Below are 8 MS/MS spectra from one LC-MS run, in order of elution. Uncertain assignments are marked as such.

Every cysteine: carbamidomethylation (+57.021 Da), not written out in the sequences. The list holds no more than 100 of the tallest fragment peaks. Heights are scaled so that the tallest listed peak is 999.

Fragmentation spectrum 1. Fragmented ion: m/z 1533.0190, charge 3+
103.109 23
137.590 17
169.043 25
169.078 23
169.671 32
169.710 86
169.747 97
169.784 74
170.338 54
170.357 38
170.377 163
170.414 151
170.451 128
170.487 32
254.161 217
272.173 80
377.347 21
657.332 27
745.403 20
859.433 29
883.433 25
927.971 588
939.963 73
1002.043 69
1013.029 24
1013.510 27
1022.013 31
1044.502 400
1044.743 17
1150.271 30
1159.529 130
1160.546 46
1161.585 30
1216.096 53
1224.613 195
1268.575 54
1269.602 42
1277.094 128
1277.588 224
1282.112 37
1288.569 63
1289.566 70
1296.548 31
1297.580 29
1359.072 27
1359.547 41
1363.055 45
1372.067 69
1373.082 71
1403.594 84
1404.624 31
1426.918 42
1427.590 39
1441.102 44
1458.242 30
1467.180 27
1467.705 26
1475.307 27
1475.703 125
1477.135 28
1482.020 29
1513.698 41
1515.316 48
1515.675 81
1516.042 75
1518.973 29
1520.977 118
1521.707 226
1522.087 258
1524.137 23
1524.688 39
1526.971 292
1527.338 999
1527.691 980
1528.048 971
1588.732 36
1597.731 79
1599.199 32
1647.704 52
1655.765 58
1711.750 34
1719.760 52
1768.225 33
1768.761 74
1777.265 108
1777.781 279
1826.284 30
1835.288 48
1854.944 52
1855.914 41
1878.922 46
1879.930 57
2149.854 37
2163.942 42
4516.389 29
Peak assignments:
- b2, 254.161
- y2, 272.173
- y5, 657.332
- y14^2+, 859.433
- y7, 883.433
- y15^2+, 927.971
- b9, 1044.502
- b10, 1159.529
- y20-NH3^2+, 1216.096
- y20^2+, 1224.613
- y21^2+, 1282.112
- b11, 1288.569
- b11 M+1, 1289.566
- b23-H2O^2+, 1363.055
- b23^2+, 1372.067
- b12, 1403.594
- y24-NH3^2+, 1467.180
- y24^2+, 1475.703
- y25-NH3^2+, 1524.688
- parent-NH3^3+, 1527.338
- y26-H2O^2+, 1588.732
- y26^2+, 1597.731
- y28^2+, 1719.760
- y29-NH3^2+, 1768.761
- y29^2+, 1777.265
- y29^2+ M+1, 1777.781
- y30-NH3^2+, 1826.284
- y15, 1854.944
- b18, 2149.854
- y36-NH3^2+, 2163.942
Proposed peptide: RPSHGKHEDDEDEDEEEDQPRPDHPPQRP(+15.99)SRPEQQEPR (0.10); RPSHGKHEDDEDEDEEEDQPRPDHP(+15.99)PQRPSRPEQQEPR (0.10); RPSHGKHEDDEDEDEEEDQPRPDHPP(+15.99)QRPSRPEQQEPR (0.10)
The site of the modification is ambiguous.

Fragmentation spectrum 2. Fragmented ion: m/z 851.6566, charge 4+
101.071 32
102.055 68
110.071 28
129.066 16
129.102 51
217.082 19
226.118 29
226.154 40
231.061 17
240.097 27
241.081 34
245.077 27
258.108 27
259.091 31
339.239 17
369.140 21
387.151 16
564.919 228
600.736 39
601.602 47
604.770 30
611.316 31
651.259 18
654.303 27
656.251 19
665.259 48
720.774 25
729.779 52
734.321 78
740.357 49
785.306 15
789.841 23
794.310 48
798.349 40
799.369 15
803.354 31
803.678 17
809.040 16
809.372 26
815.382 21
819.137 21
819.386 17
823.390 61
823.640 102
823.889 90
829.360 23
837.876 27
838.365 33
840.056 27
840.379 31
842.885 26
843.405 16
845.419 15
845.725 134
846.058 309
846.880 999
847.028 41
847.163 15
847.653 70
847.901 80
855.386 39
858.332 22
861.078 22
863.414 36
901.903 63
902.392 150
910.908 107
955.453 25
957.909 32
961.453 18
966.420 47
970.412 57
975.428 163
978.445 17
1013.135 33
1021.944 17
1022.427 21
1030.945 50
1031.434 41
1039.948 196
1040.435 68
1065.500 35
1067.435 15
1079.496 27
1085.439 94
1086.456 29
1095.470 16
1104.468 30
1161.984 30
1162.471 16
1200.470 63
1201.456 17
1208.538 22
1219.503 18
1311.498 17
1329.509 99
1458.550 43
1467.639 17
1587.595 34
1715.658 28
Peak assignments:
- Q immonium, 101.071
- E immonium, 102.055
- H immonium, 110.071
- y1-H2O, 129.102
- y15^2+, 809.372
- y32^4+, 823.390
- y32^4+ M+1, 823.640
- y32^4+ M+2, 823.889
- b17^2+, 843.405
- parent-H2O^4+, 847.163
- b10-H2O, 863.414
- y17-NH3^2+, 901.903
- y8, 961.453
- y29^3+, 1013.135
Proposed peptide: LPGVGGGNN(+0.98)NKEHAHTTTAPTTATNHPADQHEK (0.10); LPGVGGGNNN(+0.98)KEHAHTTTAPTTATNHPADQHEK (0.10); LPGVGGGN(+0.98)NNKEHAHTTTAPTTATNHPADQHEK (0.10)
The site of the modification is ambiguous.

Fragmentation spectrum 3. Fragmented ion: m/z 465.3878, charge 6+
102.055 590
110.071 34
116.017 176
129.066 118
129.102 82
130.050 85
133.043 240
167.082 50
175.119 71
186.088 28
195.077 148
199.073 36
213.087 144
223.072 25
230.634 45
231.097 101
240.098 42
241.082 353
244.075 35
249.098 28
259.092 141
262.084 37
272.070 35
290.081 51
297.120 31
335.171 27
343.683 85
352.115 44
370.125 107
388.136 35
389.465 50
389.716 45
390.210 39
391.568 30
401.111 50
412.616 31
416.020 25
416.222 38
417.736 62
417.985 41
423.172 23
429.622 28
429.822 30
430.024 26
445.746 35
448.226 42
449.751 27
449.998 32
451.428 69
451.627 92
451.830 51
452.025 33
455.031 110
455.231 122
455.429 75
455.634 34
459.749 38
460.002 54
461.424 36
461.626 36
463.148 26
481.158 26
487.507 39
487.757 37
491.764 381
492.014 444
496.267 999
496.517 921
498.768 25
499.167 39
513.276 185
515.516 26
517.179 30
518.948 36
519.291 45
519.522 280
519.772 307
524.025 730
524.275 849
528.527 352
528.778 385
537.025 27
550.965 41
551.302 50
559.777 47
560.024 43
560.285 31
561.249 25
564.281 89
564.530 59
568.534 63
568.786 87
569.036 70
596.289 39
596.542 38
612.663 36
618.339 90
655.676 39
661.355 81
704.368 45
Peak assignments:
- a1, 102.055
- H immonium, 110.071
- C(cam) immonium, 133.043
- y1, 175.119
- y3^2+, 230.634
- a2, 231.097
- b2-H2O, 241.082
- b2, 259.092
- y5-NH3^2+, 335.171
- y5^2+, 343.683
- b3-H2O, 370.125
- b3, 388.136
- b4-H2O, 499.167
- b4, 517.179
- y12^3+, 518.948
- y15^3+, 618.339
- y16^3+, 661.355
- y17^3+, 704.368
Proposed peptide: EEEECEEGQIPRPRPQHPERER (0.90)

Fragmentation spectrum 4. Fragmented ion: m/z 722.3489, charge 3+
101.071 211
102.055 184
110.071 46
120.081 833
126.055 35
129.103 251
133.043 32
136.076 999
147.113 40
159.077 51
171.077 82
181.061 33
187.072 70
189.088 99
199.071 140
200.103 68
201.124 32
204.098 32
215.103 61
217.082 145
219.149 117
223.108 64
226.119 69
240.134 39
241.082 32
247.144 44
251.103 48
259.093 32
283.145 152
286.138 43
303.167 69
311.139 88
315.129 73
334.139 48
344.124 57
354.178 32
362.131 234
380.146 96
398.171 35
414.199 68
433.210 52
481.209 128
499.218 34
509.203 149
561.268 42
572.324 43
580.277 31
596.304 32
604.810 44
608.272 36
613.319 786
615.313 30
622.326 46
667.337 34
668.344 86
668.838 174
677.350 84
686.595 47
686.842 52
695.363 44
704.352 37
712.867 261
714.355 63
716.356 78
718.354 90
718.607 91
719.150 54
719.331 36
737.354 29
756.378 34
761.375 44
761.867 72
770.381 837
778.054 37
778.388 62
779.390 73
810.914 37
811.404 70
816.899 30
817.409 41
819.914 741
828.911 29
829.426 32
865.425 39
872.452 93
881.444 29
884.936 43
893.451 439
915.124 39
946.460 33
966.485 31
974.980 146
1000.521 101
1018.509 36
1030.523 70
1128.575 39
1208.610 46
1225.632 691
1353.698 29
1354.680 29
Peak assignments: none made
Proposed peptide: unidentified

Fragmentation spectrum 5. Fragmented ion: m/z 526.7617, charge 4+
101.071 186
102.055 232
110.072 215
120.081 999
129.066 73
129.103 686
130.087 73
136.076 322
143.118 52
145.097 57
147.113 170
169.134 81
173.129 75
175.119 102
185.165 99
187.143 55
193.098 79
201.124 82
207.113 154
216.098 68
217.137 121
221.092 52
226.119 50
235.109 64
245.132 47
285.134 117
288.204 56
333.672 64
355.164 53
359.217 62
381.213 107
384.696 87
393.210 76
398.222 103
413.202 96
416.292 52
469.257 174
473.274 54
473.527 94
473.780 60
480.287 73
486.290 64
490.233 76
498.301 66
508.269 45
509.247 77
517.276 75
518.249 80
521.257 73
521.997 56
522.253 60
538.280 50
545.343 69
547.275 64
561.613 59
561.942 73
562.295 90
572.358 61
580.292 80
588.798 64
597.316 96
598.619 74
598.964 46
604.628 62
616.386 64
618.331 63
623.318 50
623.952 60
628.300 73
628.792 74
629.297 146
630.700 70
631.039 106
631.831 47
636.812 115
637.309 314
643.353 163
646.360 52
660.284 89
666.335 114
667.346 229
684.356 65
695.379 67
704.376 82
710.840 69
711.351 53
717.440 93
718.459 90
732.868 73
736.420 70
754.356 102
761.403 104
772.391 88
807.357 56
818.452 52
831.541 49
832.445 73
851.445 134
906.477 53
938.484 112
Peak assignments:
- Q immonium, 101.071
- E immonium, 102.055
- H immonium, 110.072
- F immonium, 120.081
- y1, 175.119
- b2, 285.134
- y2, 288.204
- b6-H2O^2+, 333.672
- y6^2+, 359.217
- b3, 398.222
- y3, 416.292
- b4, 469.257
- parent-H2O^4+, 522.253
- y9^2+, 538.280
- y4, 545.343
- b5-NH3, 580.292
- y10^2+, 588.798
- b5, 597.316
- y5, 616.386
- y11-H2O^2+, 628.300
- y11-NH3^2+, 628.792
- y11^2+, 637.309
- b6-H2O, 666.335
- b6, 684.356
- y12^2+, 710.840
- y6, 717.440
- y13^2+, 754.356
- y7, 832.445
Proposed peptide: HFLAQSFN(-17.03)TNEDTAEKLR (0.70)

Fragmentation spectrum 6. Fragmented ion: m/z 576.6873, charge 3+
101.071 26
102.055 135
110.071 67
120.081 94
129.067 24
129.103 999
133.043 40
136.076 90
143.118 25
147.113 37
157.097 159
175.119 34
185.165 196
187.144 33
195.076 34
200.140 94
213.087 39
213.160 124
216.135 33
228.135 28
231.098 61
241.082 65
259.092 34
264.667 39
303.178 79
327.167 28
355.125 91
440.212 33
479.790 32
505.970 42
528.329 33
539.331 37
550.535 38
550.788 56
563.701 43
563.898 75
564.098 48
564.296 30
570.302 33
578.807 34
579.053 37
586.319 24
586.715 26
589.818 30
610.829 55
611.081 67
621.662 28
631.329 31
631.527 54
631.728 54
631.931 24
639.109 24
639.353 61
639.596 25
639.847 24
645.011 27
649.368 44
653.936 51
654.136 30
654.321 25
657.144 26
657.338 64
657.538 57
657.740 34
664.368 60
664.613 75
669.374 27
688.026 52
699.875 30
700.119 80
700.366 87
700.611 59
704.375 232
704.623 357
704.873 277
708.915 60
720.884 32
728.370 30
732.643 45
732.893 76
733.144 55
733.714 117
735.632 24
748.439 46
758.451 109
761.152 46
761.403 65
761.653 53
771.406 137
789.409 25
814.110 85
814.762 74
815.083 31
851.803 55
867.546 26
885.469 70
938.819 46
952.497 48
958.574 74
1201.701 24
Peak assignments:
- Q immonium, 101.071
- F immonium, 120.081
- y1-H2O, 129.103
- y1, 147.113
- a2, 185.165
- b2, 213.160
- y8^2+, 479.790
- y13^3+, 505.970
- y5, 649.368
- y12^2+, 708.915
- y6, 748.439
- y13^2+, 758.451
- y8, 958.574
- y10, 1201.701
Proposed peptide: LVVSKN(+0.98)KPLVVQFQK (0.85)

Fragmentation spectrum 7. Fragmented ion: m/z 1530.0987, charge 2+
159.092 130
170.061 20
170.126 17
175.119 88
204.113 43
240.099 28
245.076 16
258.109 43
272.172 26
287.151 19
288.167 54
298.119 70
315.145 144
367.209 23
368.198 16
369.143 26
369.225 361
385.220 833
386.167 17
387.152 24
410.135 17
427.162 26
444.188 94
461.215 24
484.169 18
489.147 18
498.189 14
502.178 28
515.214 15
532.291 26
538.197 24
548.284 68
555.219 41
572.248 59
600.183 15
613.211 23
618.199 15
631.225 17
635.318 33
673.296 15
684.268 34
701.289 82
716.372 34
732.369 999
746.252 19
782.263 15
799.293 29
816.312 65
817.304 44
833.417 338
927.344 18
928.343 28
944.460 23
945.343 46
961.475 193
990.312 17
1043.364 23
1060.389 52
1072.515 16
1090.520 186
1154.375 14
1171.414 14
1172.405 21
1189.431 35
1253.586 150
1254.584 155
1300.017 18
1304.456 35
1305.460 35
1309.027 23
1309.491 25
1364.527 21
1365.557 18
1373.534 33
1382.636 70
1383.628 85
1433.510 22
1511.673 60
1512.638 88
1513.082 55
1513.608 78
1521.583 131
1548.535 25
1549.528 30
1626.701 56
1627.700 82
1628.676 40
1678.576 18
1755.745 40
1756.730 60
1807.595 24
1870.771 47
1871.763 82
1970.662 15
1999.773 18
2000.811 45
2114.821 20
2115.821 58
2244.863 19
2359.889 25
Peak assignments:
- W immonium, 159.092
- y1, 175.119
- internal QE-H2O, 240.099
- internal ED, 245.076
- internal QE, 258.109
- a2, 287.151
- y2, 288.167
- b2-NH3, 298.119
- b2, 315.145
- y3-H2O, 367.209
- y3-NH3, 368.198
- internal EQE-H2O, 369.143
- y3, 385.220
- internal QEQ, 386.167
- internal EQE, 387.152
- b3-NH3, 427.162
- b3, 444.188
- internal EDED, 489.147
- internal EQED, 502.178
- internal QEQE, 515.214
- y4, 548.284
- b4-NH3, 555.219
- b4, 572.248
- y5, 635.318
- a5, 673.296
- b5-NH3, 684.268
- b5, 701.289
- y6, 732.369
- b6-NH3, 799.293
- b6, 816.312
- y7, 833.417
- b7-H2O, 927.344
- b7-NH3, 928.343
- y8-NH3, 944.460
- y8, 961.475
- b8-NH3, 1043.364
- b8, 1060.389
- y9-H2O, 1072.515
- y9, 1090.520
- b9-H2O, 1171.414
- b9-NH3, 1172.405
- b9, 1189.431
- y10, 1253.586
- y10 M+1, 1254.584
- b10, 1304.456
- b10 M+1, 1305.460
- y22-NH3^2+, 1364.527
- y11, 1382.636
- y11 M+1, 1383.628
- b11, 1433.510
- y12, 1511.673
- parent-NH3^2+, 1521.583
- b12, 1548.535
- b12 M+1, 1549.528
- y13, 1626.701
- y13 M+1, 1627.700
- y14, 1755.745
- y15, 1870.771
- y15 M+1, 1871.763
- y17, 2114.821
Proposed peptide: WQEQEDEDEDEDEEYEQTPSYPP(+15.99)R (0.45); WQEQEDEDEDEDEEYEQTPSYP(+15.99)PR (0.30)
The site of the modification is ambiguous.

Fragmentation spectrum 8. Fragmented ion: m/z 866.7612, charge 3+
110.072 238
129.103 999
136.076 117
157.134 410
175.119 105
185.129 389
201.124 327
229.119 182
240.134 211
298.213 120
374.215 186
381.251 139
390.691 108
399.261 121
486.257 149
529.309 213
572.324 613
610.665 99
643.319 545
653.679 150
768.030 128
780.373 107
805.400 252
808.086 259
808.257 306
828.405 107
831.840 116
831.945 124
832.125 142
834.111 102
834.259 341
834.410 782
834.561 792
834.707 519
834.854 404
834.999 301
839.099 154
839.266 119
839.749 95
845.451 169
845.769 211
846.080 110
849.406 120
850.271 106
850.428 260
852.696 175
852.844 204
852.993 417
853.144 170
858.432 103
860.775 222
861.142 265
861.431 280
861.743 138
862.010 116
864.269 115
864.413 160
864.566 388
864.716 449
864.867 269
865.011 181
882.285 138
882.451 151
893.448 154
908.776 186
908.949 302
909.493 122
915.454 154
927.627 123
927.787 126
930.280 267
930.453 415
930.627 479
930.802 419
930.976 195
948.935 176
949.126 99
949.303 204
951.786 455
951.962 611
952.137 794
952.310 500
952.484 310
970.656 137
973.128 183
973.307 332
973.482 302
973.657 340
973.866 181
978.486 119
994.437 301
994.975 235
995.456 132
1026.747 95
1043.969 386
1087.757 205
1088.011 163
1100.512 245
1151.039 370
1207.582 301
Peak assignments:
- H immonium, 110.072
- Y immonium, 136.076
- a2, 157.134
- y1, 175.119
- b2, 185.129
- b3, 298.213
- y3, 374.215
- b4-H2O, 381.251
- y7^2+, 390.691
- b4, 399.261
- y6, 643.319
- y7, 780.373
- y8, 893.448
- b17^2+, 978.486
- y17^2+, 994.437
- y18^2+, 1043.969
- y19^2+, 1100.512
- y20^2+, 1151.039
- y21^2+, 1207.582
Proposed peptide: AILTLVNNDDRDSYN(+0.98)LHPGDAQR (0.45); AILTLVN(+0.98)NDDRDSYNLHPGDAQR (0.25); AILTLVNN(+0.98)DDRDSYNLHPGDAQR (0.10)
The site of the modification is ambiguous.

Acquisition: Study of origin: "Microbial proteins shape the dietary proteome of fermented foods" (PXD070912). Recorded for this sample: material: tempeh; extract: SDS lysate, S-Trap tryptic peptides. The digesting enzyme was trypsin. Instrument: Orbitrap Exploris 480, HCD.